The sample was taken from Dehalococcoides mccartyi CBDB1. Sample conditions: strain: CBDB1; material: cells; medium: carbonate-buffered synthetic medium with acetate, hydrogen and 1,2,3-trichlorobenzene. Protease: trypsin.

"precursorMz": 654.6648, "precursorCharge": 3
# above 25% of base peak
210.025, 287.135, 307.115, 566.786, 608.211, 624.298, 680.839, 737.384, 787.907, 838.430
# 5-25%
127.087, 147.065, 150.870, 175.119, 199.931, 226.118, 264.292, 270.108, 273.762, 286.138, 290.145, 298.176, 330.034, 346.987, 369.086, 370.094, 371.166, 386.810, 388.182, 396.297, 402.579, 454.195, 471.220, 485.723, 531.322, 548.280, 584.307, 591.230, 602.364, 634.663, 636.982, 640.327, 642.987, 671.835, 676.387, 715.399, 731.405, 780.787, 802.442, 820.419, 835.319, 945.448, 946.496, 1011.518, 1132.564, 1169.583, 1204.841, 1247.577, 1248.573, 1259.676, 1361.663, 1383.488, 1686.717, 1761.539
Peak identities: 175.119: y1 +R; 290.145: y2 +D; 531.322: y4 +IK; 602.364: y5 +A; 731.405: y6 +E; 802.442: y7 +A; 946.496: y9 +GS; 1132.564: y11 +GE; 566.786: y11++; 1247.577: y12 +D; 624.298: y12++; 680.839: y13++ +I; 737.384: y14++ +I; 787.907: y15++ +T; 838.430: y16++ +T; 287.135: b2 +DK(carb); 388.182: b3 +T; 715.399: b6 +TII; 671.835: y13-H2O++; 270.108: b2-NH3; 471.220: b4-H2O; 584.307: b5-H2O; 286.138: internal IDG; 1248.573: y12 M+1
Top candidate: DK(carb)TTIIDGEGSAEAIKDR
Confidence: 65%
Alternative assignments: (carb)-DKTTIIDGEGSAEAIKDR (confidence 25%)
Too few site-determining ions to place the modification firmly.
Source protein: Chaperonin GroEL (groEL, Q3ZYW8) | Organism: Dehalococcoides mccartyi | Precursor neutral mass: 1960.973 Da